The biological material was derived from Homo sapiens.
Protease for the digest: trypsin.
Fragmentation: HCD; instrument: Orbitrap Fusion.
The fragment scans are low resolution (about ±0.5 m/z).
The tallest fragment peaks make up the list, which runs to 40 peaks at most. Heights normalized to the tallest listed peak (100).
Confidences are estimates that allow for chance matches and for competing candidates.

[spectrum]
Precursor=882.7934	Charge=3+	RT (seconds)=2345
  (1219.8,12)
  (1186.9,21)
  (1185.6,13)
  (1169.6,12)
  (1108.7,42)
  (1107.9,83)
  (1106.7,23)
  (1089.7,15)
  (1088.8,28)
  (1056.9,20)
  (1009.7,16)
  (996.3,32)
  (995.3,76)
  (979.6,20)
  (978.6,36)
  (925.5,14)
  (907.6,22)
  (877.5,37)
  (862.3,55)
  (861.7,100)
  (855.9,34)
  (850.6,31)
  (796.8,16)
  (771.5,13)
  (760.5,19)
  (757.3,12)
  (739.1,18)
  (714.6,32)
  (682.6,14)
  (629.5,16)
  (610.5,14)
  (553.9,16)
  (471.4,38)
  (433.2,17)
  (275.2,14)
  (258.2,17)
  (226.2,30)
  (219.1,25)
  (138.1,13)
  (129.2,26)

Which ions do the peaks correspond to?
| m/z | ion |
|---|---|
| 129.2 | y1-H2O |
| 138.1 | y2++ |
| 219.1 | b2 |
| 258.2 | y2-NH3 |
| 275.2 | y2 |
| 433.2 | b4 |
| 471.4 | y4 |
| 553.9 | y10++ |
| 610.5 | y11++ |
| 629.5 | y6 |
| 714.6 | b14++ |
| 739.1 | y21+++ |
| 760.5 | y7 |
| 796.8 | y14++ |
| 861.7 | b17-H2O++ |
| 907.6 | y8 |
| 978.6 | y9 |
| 979.6 | y9 13C |
| 995.3 | y19++ |
| 1009.7 | b19++ |
| 1088.8 | b21++ |
| 1106.7 | y10 |
| 1107.9 | y21++ |
| 1186.9 | b23++ |
| 1219.8 | y11 |

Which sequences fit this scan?
AM[+15.9949]LTPKPAGGDEKDIKAFMGTPVQK 99%

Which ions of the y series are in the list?
y2, y4, y6, y7, y8, y9, y10, y11, y14, y19 and y21.

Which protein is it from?
Proliferation marker protein Ki-67 (MKI67, P46013), residues 1173 to 1197.

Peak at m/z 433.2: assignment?
m/z 433.2 = b4; the first 4 residues (AMLT), charge 1+.